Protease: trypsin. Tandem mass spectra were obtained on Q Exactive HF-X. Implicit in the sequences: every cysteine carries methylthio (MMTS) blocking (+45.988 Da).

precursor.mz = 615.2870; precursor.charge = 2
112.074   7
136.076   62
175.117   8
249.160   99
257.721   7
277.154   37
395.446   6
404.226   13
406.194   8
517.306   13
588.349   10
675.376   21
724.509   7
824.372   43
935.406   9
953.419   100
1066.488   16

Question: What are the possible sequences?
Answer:
  YLECSALTQR [99%]

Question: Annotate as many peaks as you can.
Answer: 136.076 = imm. Y, 175.117 = y1+, 249.160 = a2+, 277.154 = b2+, 404.226 = y3+, 406.194 = b3+, 517.306 = y4+, 588.349 = y5+, 675.376 = y6+, 824.372 = y7+, 935.406 = y8-H2O+, 953.419 = y8+, 1066.488 = y9+

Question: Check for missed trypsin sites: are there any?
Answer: It has none.

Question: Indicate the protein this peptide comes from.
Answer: Ras-related C3 botulinum toxin substrate 1 (RAC1, P63000), residues 154 to 163 (other genes whose proteins hold it: 2).